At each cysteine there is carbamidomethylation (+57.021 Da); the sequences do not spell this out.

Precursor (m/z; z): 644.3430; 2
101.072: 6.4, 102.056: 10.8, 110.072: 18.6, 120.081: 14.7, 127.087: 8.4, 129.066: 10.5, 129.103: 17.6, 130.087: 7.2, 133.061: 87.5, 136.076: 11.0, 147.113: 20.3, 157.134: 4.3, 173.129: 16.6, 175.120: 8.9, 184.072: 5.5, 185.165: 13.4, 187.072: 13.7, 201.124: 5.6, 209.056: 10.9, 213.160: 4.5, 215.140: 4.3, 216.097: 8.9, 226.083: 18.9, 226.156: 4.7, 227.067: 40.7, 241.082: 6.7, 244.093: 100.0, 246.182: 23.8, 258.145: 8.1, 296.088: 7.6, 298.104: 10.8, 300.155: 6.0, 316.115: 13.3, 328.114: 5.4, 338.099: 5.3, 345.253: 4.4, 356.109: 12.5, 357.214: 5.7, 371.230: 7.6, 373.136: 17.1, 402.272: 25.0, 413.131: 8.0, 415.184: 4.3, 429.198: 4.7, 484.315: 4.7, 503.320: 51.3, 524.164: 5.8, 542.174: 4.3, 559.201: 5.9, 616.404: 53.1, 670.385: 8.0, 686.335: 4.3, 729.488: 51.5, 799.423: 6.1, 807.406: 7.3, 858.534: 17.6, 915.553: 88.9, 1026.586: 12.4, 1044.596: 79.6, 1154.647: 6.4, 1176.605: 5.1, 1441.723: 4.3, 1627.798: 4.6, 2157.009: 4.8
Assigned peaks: 147.113 = y1, 246.182 = y2, 345.253 = y3, 402.272 = y4, 503.320 = y5, 616.404 = y6, 729.488 = y7, 858.534 = y8, 915.553 = y9, 1044.596 = y10, 244.093 = b2, 373.136 = b3, 559.201 = b5, 129.103 = y1-H2O, 130.087 = y1-NH3, 1026.586 = y10-H2O, 1154.647 = y11-H2O, 226.083 = b2-H2O, 227.067 = b2-NH3, 356.109 = b3-NH3, 413.131 = b4-NH3, 542.174 = b5-NH3, 216.097 = a2, 187.072 = EG internal, 215.140 = IT internal, 258.145 = TGV internal, 298.104 = EGE-H2O internal, 300.155 = GEI internal, 316.115 = EGE internal, 357.214 = TGVV internal, 371.230 = ITGV internal, 429.198 = EGEI internal, 101.072 = imm Q, 102.056 = imm E
Top hit: DQEGEIITGVVK (very strong)
PTMs: none | Elemental formula: C55H94N14O21 | Calculated monoisotopic mass: 1286.6718 Da | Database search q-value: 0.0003 | Stretches of unproven order: D1-Q2

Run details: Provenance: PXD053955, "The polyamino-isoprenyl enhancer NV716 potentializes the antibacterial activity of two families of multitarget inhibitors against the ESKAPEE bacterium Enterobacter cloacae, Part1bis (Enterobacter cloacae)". Sampled organism(s): Enterobacter cloacae. Recorded for this sample: strain: ATCC 23355; material: cell lysate; extract: streptavidin enrichment of click-labelled proteins. Digestion: trypsin. Spectra from Q Exactive Plus. Processing: isotope clusters collapsed and converted to charge 1; other peaks left as measured.